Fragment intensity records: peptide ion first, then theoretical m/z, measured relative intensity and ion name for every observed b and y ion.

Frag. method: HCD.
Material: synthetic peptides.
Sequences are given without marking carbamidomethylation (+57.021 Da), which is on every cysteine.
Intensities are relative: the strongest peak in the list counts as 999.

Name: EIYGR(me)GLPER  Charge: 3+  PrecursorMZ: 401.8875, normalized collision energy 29
mz 481.264 | y 999 | assignment y8 2+
mz 401.214 | y 749 | assignment y3
mz 399.733 | y 649 | assignment y7 2+
mz 175.119 | y 270 | assignment y1
mz 201.111 | y 100 | assignment y3 2+
mz 571.320 | y 90 | assignment y5
mz 304.162 | y 60 | assignment y2
mz 537.806 | y 50 | assignment y9 2+
mz 514.298 | y 20 | assignment y4
mz 371.222 | y 10 | assignment y6 2+

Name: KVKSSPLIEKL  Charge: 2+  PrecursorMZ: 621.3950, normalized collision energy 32
mz 982.593 | y 999 | assignment b9
mz 853.551 | y 782 | assignment b8
mz 1014.619 | y 782 | assignment y9
mz 260.197 | y 608 | assignment y2
mz 886.524 | y 391 | assignment y8
mz 740.466 | y 326 | assignment b7
mz 555.848 | y 304 | assignment b10 2+
mz 712.460 | y 304 | assignment y6
mz 1113.688 | y 304 | assignment y10
mz 507.813 | y 282 | assignment y9 2+
mz 389.239 | y 261 | assignment y3
mz 228.171 | y 152 | assignment b2
mz 530.330 | y 152 | assignment b5
mz 356.266 | y 130 | assignment b3
mz 799.492 | y 130 | assignment y7
mz 502.324 | y 109 | assignment y4
mz 132.102 | y 65 | assignment y1
mz 491.800 | y 65 | assignment b9 2+
mz 370.737 | y 43 | assignment b7 2+
mz 443.298 | y 43 | assignment b4

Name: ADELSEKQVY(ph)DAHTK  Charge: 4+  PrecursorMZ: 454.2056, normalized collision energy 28
mz 693.308 | y 999 | assignment y11 2+
mz 749.851 | y 460 | assignment y12 2+
mz 814.313 | y 450 | assignment y6
mz 187.071 | y 390 | assignment b2
mz 585.271 | y 380 | assignment y9 2+
mz 571.283 | y 240 | assignment y5
mz 913.382 | y 230 | assignment y7
mz 248.160 | y 220 | assignment y2
mz 456.257 | y 220 | assignment y4
mz 462.541 | y 220 | assignment y11 3+
mz 649.792 | y 140 | assignment y10 2+
mz 147.113 | y 120 | assignment y1
mz 457.194 | y 120 | assignment y7 2+
mz 228.632 | y 110 | assignment y4 2+
mz 316.114 | y 110 | assignment b3
mz 385.219 | y 110 | assignment y3
mz 407.660 | y 110 | assignment y6 2+
mz 500.236 | y 80 | assignment y12 3+
mz 1041.440 | y 50 | assignment y8
mz 193.113 | y 20 | assignment y3 2+
mz 286.145 | y 20 | assignment y5 2+
mz 390.517 | y 20 | assignment y9 3+
mz 521.224 | y 20 | assignment y8 2+
mz 1169.535 | y 10 | assignment y9

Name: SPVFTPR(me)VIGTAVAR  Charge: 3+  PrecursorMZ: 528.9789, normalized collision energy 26
mz 651.388 | y 999 | assignment y12 2+
mz 700.922 | y 579 | assignment y13 2+
mz 577.854 | y 320 | assignment y11 2+
mz 527.330 | y 160 | assignment y10 2+
mz 185.092 | y 130 | assignment b2
mz 284.160 | y 100 | assignment b3
mz 431.229 | y 30 | assignment b4
mz 574.331 | y 30 | assignment y6
mz 749.449 | y 30 | assignment y14 2+
mz 532.277 | y 10 | assignment b5
mz 705.909 | y 10 | assignment b14 2+

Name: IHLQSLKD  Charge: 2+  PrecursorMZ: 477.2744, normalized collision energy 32
mz 251.150 | y 999 | assignment b2
mz 420.732 | y 849 | assignment y7 2+
mz 703.398 | y 659 | assignment y6
mz 262.140 | y 529 | assignment y2
mz 579.325 | y 390 | assignment b5
mz 364.234 | y 320 | assignment b3
mz 462.256 | y 160 | assignment y4
mz 590.314 | y 140 | assignment y5
mz 692.409 | y 110 | assignment b6
mz 840.457 | y 110 | assignment y7
mz 375.224 | y 100 | assignment y3
mz 492.293 | y 90 | assignment b4
mz 134.045 | y 70 | assignment y1